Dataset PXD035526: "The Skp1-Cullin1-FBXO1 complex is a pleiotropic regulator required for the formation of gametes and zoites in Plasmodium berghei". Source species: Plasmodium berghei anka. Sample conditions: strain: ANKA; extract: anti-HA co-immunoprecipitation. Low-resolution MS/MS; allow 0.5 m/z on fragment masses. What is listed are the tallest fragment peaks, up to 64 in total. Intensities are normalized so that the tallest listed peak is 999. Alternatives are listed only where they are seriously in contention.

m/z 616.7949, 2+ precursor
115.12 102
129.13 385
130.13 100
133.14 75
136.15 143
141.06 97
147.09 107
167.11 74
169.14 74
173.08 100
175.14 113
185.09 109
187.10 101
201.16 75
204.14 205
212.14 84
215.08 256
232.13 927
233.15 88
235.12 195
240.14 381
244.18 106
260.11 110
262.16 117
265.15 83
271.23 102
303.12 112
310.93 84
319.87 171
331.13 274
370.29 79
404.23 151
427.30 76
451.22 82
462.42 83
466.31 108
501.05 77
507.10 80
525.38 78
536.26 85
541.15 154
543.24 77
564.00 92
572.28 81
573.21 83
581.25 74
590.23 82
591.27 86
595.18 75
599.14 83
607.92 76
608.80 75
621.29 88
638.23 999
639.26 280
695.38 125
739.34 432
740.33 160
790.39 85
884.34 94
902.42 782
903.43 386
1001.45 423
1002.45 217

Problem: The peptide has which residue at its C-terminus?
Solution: Arginine, i.e. R.

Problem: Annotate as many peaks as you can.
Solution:
175.14  y1
232.13  y2
404.23  y4
541.15  y5
271.23  y5 2+
638.23  y6
319.87  y6 2+
739.34  y7
370.29  y7 2+
902.42  y8
1001.45  y9
581.25  y10 2+
331.13  b3
595.18  b5
215.08  y2-NH3
621.29  y6-NH3
204.14  a2
303.12  y3 or a3
607.92  precursor-H2O 2+
136.15  imm. Y
639.26  y6 M+1
740.33  y7 M+1
903.43  y8 M+1
1002.45  y9 M+1

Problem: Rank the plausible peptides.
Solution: AC(cam)VYTPHTAGR, 0.99

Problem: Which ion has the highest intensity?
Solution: m/z 638.23 corresponds to y6, i.e. the last 6 residues (PHTAGR), charge 1+.

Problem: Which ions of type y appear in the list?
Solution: y1, y2, y4, y5, y6, y7, y8, y9 and y10.